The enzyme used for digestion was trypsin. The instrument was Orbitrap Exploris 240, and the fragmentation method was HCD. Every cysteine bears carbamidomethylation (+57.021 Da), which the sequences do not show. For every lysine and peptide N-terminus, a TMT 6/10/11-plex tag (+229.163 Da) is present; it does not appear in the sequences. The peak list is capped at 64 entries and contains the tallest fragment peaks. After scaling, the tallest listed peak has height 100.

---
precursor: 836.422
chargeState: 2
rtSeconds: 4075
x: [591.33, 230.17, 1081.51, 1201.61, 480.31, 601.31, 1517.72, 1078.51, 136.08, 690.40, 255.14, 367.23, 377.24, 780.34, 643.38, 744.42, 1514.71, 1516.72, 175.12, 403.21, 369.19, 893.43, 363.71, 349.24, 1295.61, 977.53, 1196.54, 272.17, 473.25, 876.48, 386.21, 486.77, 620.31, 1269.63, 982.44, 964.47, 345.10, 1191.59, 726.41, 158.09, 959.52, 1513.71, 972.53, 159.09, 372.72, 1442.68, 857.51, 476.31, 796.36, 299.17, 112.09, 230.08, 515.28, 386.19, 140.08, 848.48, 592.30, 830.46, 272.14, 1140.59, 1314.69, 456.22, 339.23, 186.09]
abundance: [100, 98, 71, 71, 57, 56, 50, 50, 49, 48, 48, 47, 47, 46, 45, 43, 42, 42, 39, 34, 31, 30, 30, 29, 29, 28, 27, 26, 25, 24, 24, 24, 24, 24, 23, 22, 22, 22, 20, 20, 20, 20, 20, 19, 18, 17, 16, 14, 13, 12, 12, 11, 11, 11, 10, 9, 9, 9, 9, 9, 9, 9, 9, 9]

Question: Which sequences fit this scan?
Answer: FVDVWTYEMPR
Confidence: 0.99

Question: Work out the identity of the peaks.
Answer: 112.09 R-NH3 immonium; 136.08 Y immonium; 158.09 y1-NH3; 159.09 W immonium; 175.12 y1; 230.17 whole tag; 255.14 y2-NH3; 272.17 y2; 349.24 a1; 377.24 b1; 386.19 y3-NH3; 403.21 y3; 476.31 b2; 591.33 b3; 690.40 b4; 796.36 y6; 848.48 a5; 876.48 b5; 959.52 b6-H2O; 977.53 b6; 982.44 y7; 1081.51 y8; 1140.59 b7; 1196.54 y9; 1269.63 b8; 1295.61 y10
Probable co-eluting peptide: HLYTLDGGDIINALCFSPNR [z=3] - 386.21 y3; 473.25 y4; 480.31 b2; 620.31 y5; 643.38 b3; 744.42 b4; 780.34 y6; 857.51 b5; 893.43 y7; 964.47 y8; 972.53 b6; 1078.51 y9; 1191.59 y10; 1201.61 b9; 1314.69 b10